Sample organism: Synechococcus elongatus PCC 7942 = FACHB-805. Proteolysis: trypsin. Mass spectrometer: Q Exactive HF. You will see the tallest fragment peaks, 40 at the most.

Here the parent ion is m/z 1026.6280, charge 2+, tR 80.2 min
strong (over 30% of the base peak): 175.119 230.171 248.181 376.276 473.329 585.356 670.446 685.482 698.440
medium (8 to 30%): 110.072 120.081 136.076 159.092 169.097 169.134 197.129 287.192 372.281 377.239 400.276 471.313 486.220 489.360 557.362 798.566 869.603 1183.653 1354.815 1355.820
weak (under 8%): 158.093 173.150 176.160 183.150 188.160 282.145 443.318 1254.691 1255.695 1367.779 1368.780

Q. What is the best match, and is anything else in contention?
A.
  [+229.1629]-GLANLPTTADALPVLK[+229.1629] (very strong, 99%)

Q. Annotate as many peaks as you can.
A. 230.171: whole tag | 585.356: b4 | 685.482: y4 | 376.276: y1 | 698.440: b5 | 670.446: a5 | 489.360: y2 | 400.276: b2 | 471.313: b3 | 287.192: b1 | 372.281: a2 | 197.129: PV internal | 1355.820: y11 13C | 1183.653: b10 | 169.134: PV-CO internal | 486.220: PTTAD internal | 869.603: y6 | 557.362: a4 | 1354.815: y11 | 798.566: y5 | 1255.695: b11 13C | 1368.780: b12 13C | 1254.691: b11 | 1367.779: b12 | 443.318: a3